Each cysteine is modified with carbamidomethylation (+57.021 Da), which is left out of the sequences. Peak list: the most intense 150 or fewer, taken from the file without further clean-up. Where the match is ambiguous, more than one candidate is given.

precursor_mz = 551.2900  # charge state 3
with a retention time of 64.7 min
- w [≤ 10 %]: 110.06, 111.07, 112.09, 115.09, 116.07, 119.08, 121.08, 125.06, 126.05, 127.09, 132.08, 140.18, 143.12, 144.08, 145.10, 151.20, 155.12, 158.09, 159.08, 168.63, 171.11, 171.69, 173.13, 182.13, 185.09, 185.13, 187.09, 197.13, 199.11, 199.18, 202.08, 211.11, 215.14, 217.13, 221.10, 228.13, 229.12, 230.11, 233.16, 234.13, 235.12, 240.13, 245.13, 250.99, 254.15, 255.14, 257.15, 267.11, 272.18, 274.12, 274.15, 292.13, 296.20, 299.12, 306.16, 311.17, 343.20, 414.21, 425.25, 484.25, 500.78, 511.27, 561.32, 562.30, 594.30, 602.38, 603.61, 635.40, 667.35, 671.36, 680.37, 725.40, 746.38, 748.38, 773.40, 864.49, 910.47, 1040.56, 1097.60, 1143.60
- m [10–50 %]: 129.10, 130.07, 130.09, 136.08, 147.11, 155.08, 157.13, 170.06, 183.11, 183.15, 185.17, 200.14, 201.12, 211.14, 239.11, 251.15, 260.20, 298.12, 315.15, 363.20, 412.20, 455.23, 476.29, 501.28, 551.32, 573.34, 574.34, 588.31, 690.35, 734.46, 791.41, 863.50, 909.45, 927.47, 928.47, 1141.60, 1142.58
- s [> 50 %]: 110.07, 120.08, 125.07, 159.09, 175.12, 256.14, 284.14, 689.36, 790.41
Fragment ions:
110.07,imm H
111.07,imm H 13C
112.09,imm R-NH3
158.09,y1-NH3
159.09,imm W
171.11,internal PT-CO
173.13,internal VT-CO
175.12,y1
183.11,internal VT-H2O
185.09,internal SP
197.13,internal TL-H2O
199.11,internal PT
200.14,internal QV-CO
201.12,internal VT
215.14,internal TL
221.10,internal HT-H2O
228.13,internal QV
230.11,internal TQ
239.11,internal HT
251.15,internal LH
256.14,a2
257.15,a2 13C
284.14,b2
315.15,internal WQ
412.20,b3
455.23,y8-H2O^2
484.25,y4-NH3
501.28,y4
511.27,b4
562.30,y10-H2O^2
588.31,y5
594.30,b5-H2O
689.36,y6
725.40,b6
790.41,y7
791.41,y7 13C
909.45,y8-H2O
927.47,y8
928.47,y8 13C
1040.56,y9
1141.60,y10
Likeliest peptide: PWQVTLHTTSPTQR, probability 99%
Modifications: none
Molecular formula: C73H114N22O22
Error: +0.2 ppm
Intensity explained: 52%
Cleavages seen: 10 of 13
Protein match: Coagulation factor XI (F11, P03951)
Species: Homo sapiens
Observed mass: 1650.848 Da
Residues whose order the peaks leave open: P1-W2, P11-Q13

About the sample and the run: The sample was sourced from Homo sapiens. The technique used to fragment the peptides was HCD.